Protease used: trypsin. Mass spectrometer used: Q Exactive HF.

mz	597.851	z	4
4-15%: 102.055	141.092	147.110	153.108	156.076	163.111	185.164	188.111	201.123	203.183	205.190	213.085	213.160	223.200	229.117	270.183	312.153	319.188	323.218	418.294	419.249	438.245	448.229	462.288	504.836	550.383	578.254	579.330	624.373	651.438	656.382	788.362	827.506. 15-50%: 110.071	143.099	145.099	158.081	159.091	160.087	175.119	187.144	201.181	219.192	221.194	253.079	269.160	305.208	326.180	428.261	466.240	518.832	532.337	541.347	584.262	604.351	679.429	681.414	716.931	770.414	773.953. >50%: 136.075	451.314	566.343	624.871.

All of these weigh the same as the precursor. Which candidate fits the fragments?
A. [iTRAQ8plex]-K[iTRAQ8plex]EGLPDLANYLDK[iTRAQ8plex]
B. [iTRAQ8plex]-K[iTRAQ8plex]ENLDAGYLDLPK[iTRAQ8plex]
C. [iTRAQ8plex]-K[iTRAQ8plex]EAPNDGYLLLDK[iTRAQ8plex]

Best fit: A

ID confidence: very strong, 99%
Peak annotations:
Imm-E: 102.06
Imm-Y: 136.08
y1: 451.31
b3++: 462.29
b4++: 518.83
y2: 566.34
b6++: 624.87
y3: 679.43
b7++: 681.41
b8++: 716.93
b9++: 773.95